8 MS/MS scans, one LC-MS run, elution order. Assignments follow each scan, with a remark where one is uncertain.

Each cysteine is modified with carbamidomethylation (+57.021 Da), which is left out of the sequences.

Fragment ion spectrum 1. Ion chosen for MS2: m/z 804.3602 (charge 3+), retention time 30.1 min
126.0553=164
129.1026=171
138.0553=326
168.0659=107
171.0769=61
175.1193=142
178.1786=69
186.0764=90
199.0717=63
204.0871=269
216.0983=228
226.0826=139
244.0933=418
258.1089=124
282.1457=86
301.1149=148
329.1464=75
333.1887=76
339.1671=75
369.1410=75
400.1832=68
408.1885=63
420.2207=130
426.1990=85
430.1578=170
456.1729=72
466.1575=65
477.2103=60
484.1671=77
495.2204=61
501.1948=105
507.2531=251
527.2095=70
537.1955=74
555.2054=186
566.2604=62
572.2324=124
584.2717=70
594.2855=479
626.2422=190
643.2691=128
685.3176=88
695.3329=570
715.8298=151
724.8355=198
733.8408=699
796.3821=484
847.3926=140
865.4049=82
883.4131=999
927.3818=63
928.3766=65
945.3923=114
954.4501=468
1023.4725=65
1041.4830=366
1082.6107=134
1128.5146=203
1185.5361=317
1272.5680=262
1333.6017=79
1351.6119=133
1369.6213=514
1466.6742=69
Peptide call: NEGEAAASTGGPPSGSSASTTSSSSAR - secure, 99%
Peak assignments:
126.0553=164 "?"
129.1026=171 "?"
138.0553=326 "?"
168.0659=107 "?"
171.0769=61 "?"
175.1193=142 "y1"
178.1786=69 "?"
186.0764=90 "?"
199.0717=63 "?"
204.0871=269 "?"
216.0983=228 "a2"
226.0826=139 "b2-H2O"
244.0933=418 "b2"
258.1089=124 "GEA internal"
282.1457=86 "PPS internal"
301.1149=148 "b3"
329.1464=75 "GEAA internal"
333.1887=76 "y3"
339.1671=75 "y7-H2O(2+)"
369.1410=75 "?"
400.1832=68 "?"
408.1885=63 "?"
420.2207=130 "y4"
426.1990=85 "PPSGS internal"
430.1578=170 "b4"
456.1729=72 "?"
466.1575=65 "?"
477.2103=60 "?"
484.1671=77 "b5-NH3"
495.2204=61 "?"
501.1948=105 "b5"
507.2531=251 "y5"
527.2095=70 "?"
537.1955=74 "?"
555.2054=186 "b6-NH3"
566.2604=62 "?"
572.2324=124 "b6"
584.2717=70 "y13-H2O(2+)"
594.2855=479 "y6"
626.2422=190 "b7-NH3"
643.2691=128 "b7"
685.3176=88 "y15(2+)"
695.3329=570 "y7"
715.8298=151 "?"
724.8355=198 "y16-H2O(2+)"
733.8408=699 "y16(2+)"
796.3821=484 "y8"
847.3926=140 "?"
865.4049=82 "y9-H2O"
883.4131=999 "y9"
927.3818=63 "b11-H2O"
928.3766=65 "?"
945.3923=114 "b11"
954.4501=468 "y10"
1023.4725=65 "y11-H2O"
1041.4830=366 "y11"
1082.6107=134 "?"
1128.5146=203 "y12"
1185.5361=317 "y13"
1272.5680=262 "y14"
1333.6017=79 "?"
1351.6119=133 "y15-H2O"
1369.6213=514 "y15"
1466.6742=69 "y16"

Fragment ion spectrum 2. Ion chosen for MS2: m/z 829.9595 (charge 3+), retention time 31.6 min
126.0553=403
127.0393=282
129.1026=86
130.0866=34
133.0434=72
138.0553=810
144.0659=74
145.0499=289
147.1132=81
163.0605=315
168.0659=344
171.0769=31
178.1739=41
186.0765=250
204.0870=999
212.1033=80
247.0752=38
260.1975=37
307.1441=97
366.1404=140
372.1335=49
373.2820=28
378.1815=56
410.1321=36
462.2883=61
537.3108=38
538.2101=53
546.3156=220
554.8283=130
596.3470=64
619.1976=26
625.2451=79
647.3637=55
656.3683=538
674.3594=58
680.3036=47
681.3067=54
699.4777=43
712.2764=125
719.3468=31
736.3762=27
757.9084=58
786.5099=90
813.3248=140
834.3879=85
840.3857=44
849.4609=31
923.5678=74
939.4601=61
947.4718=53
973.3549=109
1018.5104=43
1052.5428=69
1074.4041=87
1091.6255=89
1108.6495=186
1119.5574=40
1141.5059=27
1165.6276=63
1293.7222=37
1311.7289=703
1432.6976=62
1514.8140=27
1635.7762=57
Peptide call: MDPNCSCSTGGSCTCTSSCACK - probable, 90%
Peak assignments:
126.0553=403 "?"
127.0393=282 "?"
129.1026=86 "y1-H2O"
130.0866=34 "y1-NH3"
133.0434=72 "C(cam) immonium"
138.0553=810 "?"
144.0659=74 "?"
145.0499=289 "?"
147.1132=81 "y1"
163.0605=315 "?"
168.0659=344 "?"
171.0769=31 "?"
178.1739=41 "?"
186.0765=250 "?"
204.0870=999 "?"
212.1033=80 "?"
247.0752=38 "b2"
260.1975=37 "?"
307.1441=97 "y2"
366.1404=140 "?"
372.1335=49 "?"
373.2820=28 "?"
378.1815=56 "y3"
410.1321=36 "?"
462.2883=61 "?"
537.3108=38 "?"
538.2101=53 "y4"
546.3156=220 "?"
554.8283=130 "?"
596.3470=64 "?"
619.1976=26 "?"
625.2451=79 "y5"
647.3637=55 "?"
656.3683=538 "?"
674.3594=58 "?"
680.3036=47 "?"
681.3067=54 "?"
699.4777=43 "?"
712.2764=125 "y6"
719.3468=31 "?"
736.3762=27 "?"
757.9084=58 "?"
786.5099=90 "?"
813.3248=140 "y7"
834.3879=85 "?"
840.3857=44 "?"
849.4609=31 "?"
923.5678=74 "?"
939.4601=61 "?"
947.4718=53 "?"
973.3549=109 "y8"
1018.5104=43 "?"
1052.5428=69 "?"
1074.4041=87 "y9"
1091.6255=89 "?"
1108.6495=186 "?"
1119.5574=40 "?"
1141.5059=27 "?"
1165.6276=63 "?"
1293.7222=37 "?"
1311.7289=703 "?"
1432.6976=62 "?"
1514.8140=27 "?"
1635.7762=57 "?"

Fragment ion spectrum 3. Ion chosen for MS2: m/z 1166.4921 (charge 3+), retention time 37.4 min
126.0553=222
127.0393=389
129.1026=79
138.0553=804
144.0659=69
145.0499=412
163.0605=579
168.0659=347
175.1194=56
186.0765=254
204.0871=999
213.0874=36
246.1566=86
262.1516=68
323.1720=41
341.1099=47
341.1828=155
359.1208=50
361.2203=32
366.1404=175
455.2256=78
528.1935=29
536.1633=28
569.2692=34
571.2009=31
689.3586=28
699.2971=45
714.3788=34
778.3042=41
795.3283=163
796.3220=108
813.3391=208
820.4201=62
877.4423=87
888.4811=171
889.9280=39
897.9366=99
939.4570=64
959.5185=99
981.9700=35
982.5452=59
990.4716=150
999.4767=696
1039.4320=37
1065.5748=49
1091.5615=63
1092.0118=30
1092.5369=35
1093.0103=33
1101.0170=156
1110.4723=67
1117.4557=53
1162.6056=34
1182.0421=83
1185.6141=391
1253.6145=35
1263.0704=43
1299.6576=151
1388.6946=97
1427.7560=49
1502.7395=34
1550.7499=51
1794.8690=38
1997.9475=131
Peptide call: AEEDMDEAIEKGEAEQSEEEADEEDKAEDAR - uncertain, 60%; else TTSCCFGGKDYSEMYVTSASDGMDREWLSR via the M+1 peak - outside chance, 10%
Peak assignments (first sequence):
126.0553=222 "?"
127.0393=389 "?"
129.1026=79 "?"
138.0553=804 "?"
144.0659=69 "?"
145.0499=412 "?"
163.0605=579 "?"
168.0659=347 "?"
175.1194=56 "y1"
186.0765=254 "?"
204.0871=999 "?"
213.0874=36 "?"
246.1566=86 "y2"
262.1516=68 "?"
323.1720=41 "?"
341.1099=47 "?"
341.1828=155 "?"
359.1208=50 "?"
361.2203=32 "?"
366.1404=175 "?"
455.2256=78 "?"
528.1935=29 "?"
536.1633=28 "?"
569.2692=34 "?"
571.2009=31 "?"
689.3586=28 "y6"
699.2971=45 "?"
714.3788=34 "?"
778.3042=41 "?"
795.3283=163 "?"
796.3220=108 "?"
813.3391=208 "?"
820.4201=62 "?"
877.4423=87 "?"
888.4811=171 "?"
889.9280=39 "?"
897.9366=99 "?"
939.4570=64 "?"
959.5185=99 "?"
981.9700=35 "?"
982.5452=59 "?"
990.4716=150 "?"
999.4767=696 "?"
1039.4320=37 "?"
1065.5748=49 "?"
1091.5615=63 "?"
1092.0118=30 "?"
1092.5369=35 "?"
1093.0103=33 "?"
1101.0170=156 "?"
1110.4723=67 "?"
1117.4557=53 "?"
1162.6056=34 "?"
1182.0421=83 "?"
1185.6141=391 "?"
1253.6145=35 "?"
1263.0704=43 "?"
1299.6576=151 "?"
1388.6946=97 "?"
1427.7560=49 "?"
1502.7395=34 "?"
1550.7499=51 "?"
1794.8690=38 "?"
1997.9475=131 "?"

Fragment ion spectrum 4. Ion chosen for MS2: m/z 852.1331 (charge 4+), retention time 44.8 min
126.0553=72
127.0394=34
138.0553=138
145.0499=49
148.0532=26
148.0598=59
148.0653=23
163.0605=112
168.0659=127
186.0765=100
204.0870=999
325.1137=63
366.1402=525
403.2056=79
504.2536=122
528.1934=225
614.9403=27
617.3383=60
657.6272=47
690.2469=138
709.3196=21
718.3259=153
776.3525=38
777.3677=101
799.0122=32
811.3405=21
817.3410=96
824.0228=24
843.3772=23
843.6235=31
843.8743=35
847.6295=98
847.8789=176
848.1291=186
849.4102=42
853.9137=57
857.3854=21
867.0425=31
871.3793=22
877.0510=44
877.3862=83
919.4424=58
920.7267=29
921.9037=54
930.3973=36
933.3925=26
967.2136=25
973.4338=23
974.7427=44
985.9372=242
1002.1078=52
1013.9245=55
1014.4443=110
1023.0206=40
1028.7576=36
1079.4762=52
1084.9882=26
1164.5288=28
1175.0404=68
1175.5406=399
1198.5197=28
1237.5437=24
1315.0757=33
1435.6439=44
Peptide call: KAADAHVDAHYYEQNEQPTGTCAACITGGNR - probable, 90%
Peak assignments:
126.0553=72 "?"
127.0394=34 "?"
138.0553=138 "?"
145.0499=49 "?"
148.0532=26 "?"
148.0598=59 "?"
148.0653=23 "?"
163.0605=112 "?"
168.0659=127 "?"
186.0765=100 "?"
204.0870=999 "?"
325.1137=63 "?"
366.1402=525 "?"
403.2056=79 "y4"
504.2536=122 "y5"
528.1934=225 "?"
614.9403=27 "b16(3+)"
617.3383=60 "y6"
657.6272=47 "b17(3+)"
690.2469=138 "?"
709.3196=21 "y14-H2O(2+)"
718.3259=153 "y14(2+)"
776.3525=38 "b21(3+)"
777.3677=101 "y7"
799.0122=32 "?"
811.3405=21 "?"
817.3410=96 "?"
824.0228=24 "?"
843.3772=23 "?"
843.6235=31 "?"
843.8743=35 "?"
847.6295=98 "prec-H2O(4+)"
847.8789=176 "prec-NH3(4+)"
848.1291=186 "prec-NH3(4+) isotope"
849.4102=42 "?"
853.9137=57 "?"
857.3854=21 "b15(2+)"
867.0425=31 "?"
871.3793=22 "?"
877.0510=44 "b24(3+)"
877.3862=83 "b24(3+) isotope"
919.4424=58 "y9"
920.7267=29 "?"
921.9037=54 "b16(2+)"
930.3973=36 "b25(3+)"
933.3925=26 "?"
967.2136=25 "?"
973.4338=23 "?"
974.7427=44 "?"
985.9372=242 "b17(2+)"
1002.1078=52 "?"
1013.9245=55 "?"
1014.4443=110 "?"
1023.0206=40 "?"
1028.7576=36 "?"
1079.4762=52 "y10"
1084.9882=26 "b19(2+)"
1164.5288=28 "?"
1175.0404=68 "?"
1175.5406=399 "?"
1198.5197=28 "?"
1237.5437=24 "y12"
1315.0757=33 "b24(2+)"
1435.6439=44 "y14"

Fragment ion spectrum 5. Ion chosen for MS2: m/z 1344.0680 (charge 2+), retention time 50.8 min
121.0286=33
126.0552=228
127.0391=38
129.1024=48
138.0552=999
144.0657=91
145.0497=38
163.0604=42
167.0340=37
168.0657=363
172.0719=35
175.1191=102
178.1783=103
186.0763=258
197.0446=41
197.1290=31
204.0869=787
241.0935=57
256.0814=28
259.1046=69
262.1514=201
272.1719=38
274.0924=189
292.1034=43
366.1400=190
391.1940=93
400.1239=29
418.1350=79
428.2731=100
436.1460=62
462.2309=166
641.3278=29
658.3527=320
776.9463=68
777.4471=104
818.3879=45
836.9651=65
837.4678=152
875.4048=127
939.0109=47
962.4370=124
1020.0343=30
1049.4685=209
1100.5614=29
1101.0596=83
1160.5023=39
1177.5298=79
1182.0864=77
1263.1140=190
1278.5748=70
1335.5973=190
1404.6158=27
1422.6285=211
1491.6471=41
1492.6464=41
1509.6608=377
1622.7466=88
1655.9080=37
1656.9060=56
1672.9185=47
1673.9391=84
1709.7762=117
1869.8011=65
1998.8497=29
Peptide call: GNSLDSDECSLSSGTQSSGCPVAESR - secure, 99%
Peak assignments:
121.0286=33 "?"
126.0552=228 "?"
127.0391=38 "?"
129.1024=48 "?"
138.0552=999 "?"
144.0657=91 "?"
145.0497=38 "?"
163.0604=42 "?"
167.0340=37 "?"
168.0657=363 "?"
172.0719=35 "b2"
175.1191=102 "y1"
178.1783=103 "?"
186.0763=258 "?"
197.0446=41 "?"
197.1290=31 "?"
204.0869=787 "?"
241.0935=57 "b3-H2O"
256.0814=28 "?"
259.1046=69 "b3"
262.1514=201 "y2"
272.1719=38 "?"
274.0924=189 "?"
292.1034=43 "?"
366.1400=190 "?"
391.1940=93 "y3"
400.1239=29 "?"
418.1350=79 "?"
428.2731=100 "?"
436.1460=62 "?"
462.2309=166 "y4"
641.3278=29 "y6-NH3"
658.3527=320 "y6"
776.9463=68 "?"
777.4471=104 "?"
818.3879=45 "y7"
836.9651=65 "?"
837.4678=152 "?"
875.4048=127 "y8"
939.0109=47 "?"
962.4370=124 "y9"
1020.0343=30 "?"
1049.4685=209 "y10"
1100.5614=29 "?"
1101.0596=83 "?"
1160.5023=39 "y11-NH3"
1177.5298=79 "y11"
1182.0864=77 "?"
1263.1140=190 "?"
1278.5748=70 "y12"
1335.5973=190 "y13"
1404.6158=27 "y14-H2O"
1422.6285=211 "y14"
1491.6471=41 "y15-H2O"
1492.6464=41 "y15-NH3"
1509.6608=377 "y15"
1622.7466=88 "y16"
1655.9080=37 "?"
1656.9060=56 "?"
1672.9185=47 "?"
1673.9391=84 "?"
1709.7762=117 "y17"
1869.8011=65 "y18"
1998.8497=29 "y19"

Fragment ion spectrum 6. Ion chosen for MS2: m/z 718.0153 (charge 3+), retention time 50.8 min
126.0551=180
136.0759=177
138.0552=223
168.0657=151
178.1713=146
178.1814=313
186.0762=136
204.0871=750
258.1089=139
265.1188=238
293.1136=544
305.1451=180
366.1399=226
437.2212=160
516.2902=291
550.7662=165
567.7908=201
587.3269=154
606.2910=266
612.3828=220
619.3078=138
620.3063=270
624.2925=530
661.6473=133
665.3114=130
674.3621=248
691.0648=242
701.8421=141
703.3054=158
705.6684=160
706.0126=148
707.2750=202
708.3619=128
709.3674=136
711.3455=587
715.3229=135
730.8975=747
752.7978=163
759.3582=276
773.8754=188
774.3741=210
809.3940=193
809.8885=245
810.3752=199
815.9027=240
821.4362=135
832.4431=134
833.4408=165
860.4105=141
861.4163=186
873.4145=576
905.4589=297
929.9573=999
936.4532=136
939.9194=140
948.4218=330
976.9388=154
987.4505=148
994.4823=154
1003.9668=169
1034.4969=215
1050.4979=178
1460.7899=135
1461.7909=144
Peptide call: YEIDLDTSDHAHLEHISR via the M+1 peak - probable, 85%
Peak assignments:
126.0551=180 "?"
136.0759=177 "Y immonium"
138.0552=223 "?"
168.0657=151 "?"
178.1713=146 "?"
178.1814=313 "?"
186.0762=136 "?"
204.0871=750 "?"
258.1089=139 "?"
265.1188=238 "a2"
293.1136=544 "b2"
305.1451=180 "?"
366.1399=226 "?"
437.2212=160 "?"
516.2902=291 "?"
550.7662=165 "?"
567.7908=201 "?"
587.3269=154 "?"
606.2910=266 "?"
612.3828=220 "?"
619.3078=138 "?"
620.3063=270 "y16(3+)"
624.2925=530 "?"
661.6473=133 "?"
665.3114=130 "?"
674.3621=248 "?"
691.0648=242 "?"
701.8421=141 "y12(2+)"
703.3054=158 "?"
705.6684=160 "?"
706.0126=148 "?"
707.2750=202 "?"
708.3619=128 "?"
709.3674=136 "?"
711.3455=587 "?"
715.3229=135 "?"
730.8975=747 "?"
752.7978=163 "?"
759.3582=276 "y13(2+)"
773.8754=188 "?"
774.3741=210 "?"
809.3940=193 "?"
809.8885=245 "?"
810.3752=199 "?"
815.9027=240 "y14(2+)"
821.4362=135 "?"
832.4431=134 "?"
833.4408=165 "?"
860.4105=141 "?"
861.4163=186 "?"
873.4145=576 "y15(2+)"
905.4589=297 "?"
929.9573=999 "y16(2+)"
936.4532=136 "?"
939.9194=140 "?"
948.4218=330 "?"
976.9388=154 "?"
987.4505=148 "?"
994.4823=154 "y17(2+)"
1003.9668=169 "?"
1034.4969=215 "?"
1050.4979=178 "?"
1460.7899=135 "?"
1461.7909=144 "?"

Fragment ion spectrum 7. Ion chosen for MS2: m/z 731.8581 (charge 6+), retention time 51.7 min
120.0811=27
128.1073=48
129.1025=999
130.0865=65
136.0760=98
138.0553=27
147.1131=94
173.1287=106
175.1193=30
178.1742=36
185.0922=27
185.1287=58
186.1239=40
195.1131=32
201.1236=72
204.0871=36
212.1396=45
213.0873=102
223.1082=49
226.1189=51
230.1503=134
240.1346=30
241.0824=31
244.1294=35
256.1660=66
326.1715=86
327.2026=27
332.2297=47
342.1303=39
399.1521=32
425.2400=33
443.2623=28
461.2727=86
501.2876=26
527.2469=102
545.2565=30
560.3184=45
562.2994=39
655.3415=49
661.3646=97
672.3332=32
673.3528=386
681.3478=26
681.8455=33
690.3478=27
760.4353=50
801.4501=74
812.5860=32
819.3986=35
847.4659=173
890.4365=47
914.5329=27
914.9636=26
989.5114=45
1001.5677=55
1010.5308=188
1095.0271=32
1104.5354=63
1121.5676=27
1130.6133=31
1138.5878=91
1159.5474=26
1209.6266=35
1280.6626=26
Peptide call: VTKPDLVHQEAVDKEESYESSGEHESLTMESLKPDEGKK - probable, 90%
Peak assignments:
120.0811=27 "?"
128.1073=48 "?"
129.1025=999 "y1-H2O"
130.0865=65 "y1-NH3"
136.0760=98 "Y immonium"
138.0553=27 "?"
147.1131=94 "y1"
173.1287=106 "a2"
175.1193=30 "?"
178.1742=36 "?"
185.0922=27 "?"
185.1287=58 "?"
186.1239=40 "?"
195.1131=32 "?"
201.1236=72 "b2"
204.0871=36 "?"
212.1396=45 "?"
213.0873=102 "?"
223.1082=49 "?"
226.1189=51 "?"
230.1503=134 "?"
240.1346=30 "?"
241.0824=31 "?"
244.1294=35 "?"
256.1660=66 "?"
326.1715=86 "PDL internal"
327.2026=27 "TKP internal"
332.2297=47 "y3"
342.1303=39 "PDE internal"
399.1521=32 "PDEG internal"
425.2400=33 "PDLV internal"
443.2623=28 "y4-H2O"
461.2727=86 "y4"
501.2876=26 "y9(2+)"
527.2469=102 "PDEGK internal"
545.2565=30 "?"
560.3184=45 "?"
562.2994=39 "PDLVH internal"
655.3415=49 "y6-H2O"
661.3646=97 "?"
672.3332=32 "y18(3+)"
673.3528=386 "y6"
681.3478=26 "?"
681.8455=33 "y12(2+)"
690.3478=27 "b18(3+)"
760.4353=50 "?"
801.4501=74 "y7"
812.5860=32 "?"
819.3986=35 "?"
847.4659=173 "?"
890.4365=47 "?"
914.5329=27 "y8"
914.9636=26 "y16(2+)"
989.5114=45 "?"
1001.5677=55 "y9"
1010.5308=188 "?"
1095.0271=32 "y20(2+)"
1104.5354=63 "?"
1121.5676=27 "?"
1130.6133=31 "y10"
1138.5878=91 "?"
1159.5474=26 "y21(2+)"
1209.6266=35 "?"
1280.6626=26 "?"

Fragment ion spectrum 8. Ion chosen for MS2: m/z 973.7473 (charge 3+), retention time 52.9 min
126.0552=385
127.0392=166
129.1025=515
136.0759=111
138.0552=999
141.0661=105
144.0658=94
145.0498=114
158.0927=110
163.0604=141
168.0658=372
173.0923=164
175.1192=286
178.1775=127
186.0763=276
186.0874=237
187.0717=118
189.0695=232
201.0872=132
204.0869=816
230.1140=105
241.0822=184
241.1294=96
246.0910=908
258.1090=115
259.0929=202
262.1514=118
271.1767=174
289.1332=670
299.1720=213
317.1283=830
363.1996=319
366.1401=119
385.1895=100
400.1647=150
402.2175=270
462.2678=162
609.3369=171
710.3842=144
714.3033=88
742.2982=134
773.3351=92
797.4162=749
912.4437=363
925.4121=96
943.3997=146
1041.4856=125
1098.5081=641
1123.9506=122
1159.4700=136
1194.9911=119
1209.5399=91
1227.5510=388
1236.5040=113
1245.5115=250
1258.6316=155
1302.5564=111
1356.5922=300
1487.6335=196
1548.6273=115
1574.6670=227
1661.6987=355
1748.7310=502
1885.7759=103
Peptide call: MGGAITAASCNHSSSMEEGEDSTFVTSR - secure, 99%
Peak assignments:
126.0552=385 "?"
127.0392=166 "?"
129.1025=515 "?"
136.0759=111 "?"
138.0552=999 "?"
141.0661=105 "?"
144.0658=94 "?"
145.0498=114 "?"
158.0927=110 "y1-NH3"
163.0604=141 "?"
168.0658=372 "?"
173.0923=164 "TA internal"
175.1192=286 "y1"
178.1775=127 "?"
186.0763=276 "?"
186.0874=237 "GGA internal"
187.0717=118 "EG internal"
189.0695=232 "b2"
201.0872=132 "?"
204.0869=816 "?"
230.1140=105 "AAS internal"
241.0822=184 "EE-H2O internal"
241.1294=96 "?"
246.0910=908 "b3"
258.1090=115 "?"
259.0929=202 "EE internal"
262.1514=118 "y2"
271.1767=174 "?"
289.1332=670 "a4"
299.1720=213 "GGAI internal"
317.1283=830 "b4"
363.1996=319 "y3"
366.1401=119 "?"
385.1895=100 "?"
400.1647=150 "?"
402.2175=270 "?"
462.2678=162 "y4"
609.3369=171 "y5"
710.3842=144 "y6"
714.3033=88 "?"
742.2982=134 "?"
773.3351=92 "?"
797.4162=749 "y7"
912.4437=363 "y8"
925.4121=96 "?"
943.3997=146 "y17(2+)"
1041.4856=125 "y9"
1098.5081=641 "y10"
1123.9506=122 "y20(2+)"
1159.4700=136 "y21(2+)"
1194.9911=119 "y22(2+)"
1209.5399=91 "y11-H2O"
1227.5510=388 "y11"
1236.5040=113 "y23-H2O(2+)"
1245.5115=250 "y23(2+)"
1258.6316=155 "?"
1302.5564=111 "?"
1356.5922=300 "y12"
1487.6335=196 "y13"
1548.6273=115 "?"
1574.6670=227 "y14"
1661.6987=355 "y15"
1748.7310=502 "y16"
1885.7759=103 "y17"

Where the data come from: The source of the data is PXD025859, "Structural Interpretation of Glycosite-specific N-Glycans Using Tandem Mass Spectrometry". The study develops StrucGP, an algorithm for interpreting site-specific N-glycan structures on intact glycopeptides from tandem mass spectra. Intact glycopeptides from mouse brain, Drosophila cells and a mixture of four standard glycoproteins were analysed, using different combinations of desalting and enrichment columns and exoglycosidase digestions (sialidase, fucosidase, hexosaminidase, galactosidase) to validate the structure assignments. Sample details: organism: Mus musculus; material: brain; treatment: untreated; extract: MAX glycopeptide enrichment. The digesting enzyme was trypsin. The mass spectrometer used was Orbitrap Fusion Lumos, with HCD as the fragmentation method.